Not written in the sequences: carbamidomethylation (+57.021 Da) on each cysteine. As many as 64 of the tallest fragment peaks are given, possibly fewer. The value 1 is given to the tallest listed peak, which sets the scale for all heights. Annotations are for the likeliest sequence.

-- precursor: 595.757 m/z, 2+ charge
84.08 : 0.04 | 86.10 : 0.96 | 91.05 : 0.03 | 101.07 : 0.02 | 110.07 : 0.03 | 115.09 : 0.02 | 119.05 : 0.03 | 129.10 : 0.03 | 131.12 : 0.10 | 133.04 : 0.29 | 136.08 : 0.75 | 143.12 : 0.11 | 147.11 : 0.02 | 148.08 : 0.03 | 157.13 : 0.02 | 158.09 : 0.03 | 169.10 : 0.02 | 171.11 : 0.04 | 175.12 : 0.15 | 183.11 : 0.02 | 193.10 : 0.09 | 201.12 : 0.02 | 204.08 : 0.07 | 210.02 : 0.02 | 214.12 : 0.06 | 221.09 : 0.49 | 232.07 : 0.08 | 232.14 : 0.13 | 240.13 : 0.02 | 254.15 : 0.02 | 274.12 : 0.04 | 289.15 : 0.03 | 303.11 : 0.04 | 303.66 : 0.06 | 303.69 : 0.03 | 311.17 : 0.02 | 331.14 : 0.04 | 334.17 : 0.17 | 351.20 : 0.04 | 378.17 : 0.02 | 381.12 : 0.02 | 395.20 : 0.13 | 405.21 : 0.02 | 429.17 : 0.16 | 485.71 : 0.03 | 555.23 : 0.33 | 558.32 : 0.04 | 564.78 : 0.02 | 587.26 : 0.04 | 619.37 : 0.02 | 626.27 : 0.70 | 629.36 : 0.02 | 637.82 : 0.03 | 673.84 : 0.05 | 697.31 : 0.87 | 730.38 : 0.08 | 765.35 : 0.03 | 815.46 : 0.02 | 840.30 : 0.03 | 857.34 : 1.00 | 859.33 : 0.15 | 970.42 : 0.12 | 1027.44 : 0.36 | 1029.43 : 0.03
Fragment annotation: 175.12 is y1+, 232.14 is y2+, 395.20 is y3+, 555.23 is y4+, 626.27 is y5+, 697.31 is y6+, 857.34 is y7+, 429.17 is y7++, 970.42 is y8+, 485.71 is y8++, 1027.44 is y9+, 221.09 is b2+, 334.17 is b3+, 158.09 is y1-NH3+, 378.17 is y3-NH3+, 840.30 is y7-NH3+, 193.10 is a2+, 143.12 is GL-CO internal, 171.11 is GL internal, 204.08 is CA-CO internal, 232.07 is CA internal, 274.12 is LC internal, 303.11 is CAA internal, 331.14 is GLC internal, 381.12 is CYG internal, 86.10 is imm(L/I), 133.04 is imm(C(cam)), 136.08 is imm(Y)
Match: YGLCAACYGR (0.99)
PTMs: only the fixed ones | Formula: C50H75N15O15S2 | Monoisotopic mass: 1189.5008 Da | Intensity explained: 85% | Cleavages seen: 9 of 9 | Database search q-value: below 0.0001

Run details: Derived from Burkholderia sp. H5.7(2011). Sample details: strain: SRS-46; genome: SAMN08567954; material: cells; treatment: untreated (no uranium); dose: 0 µM uranium; time: 1 day; medium: 4 M medium with 0.04% yeast extract. Digestion: trypsin. Acquisition instrument: Q Exactive.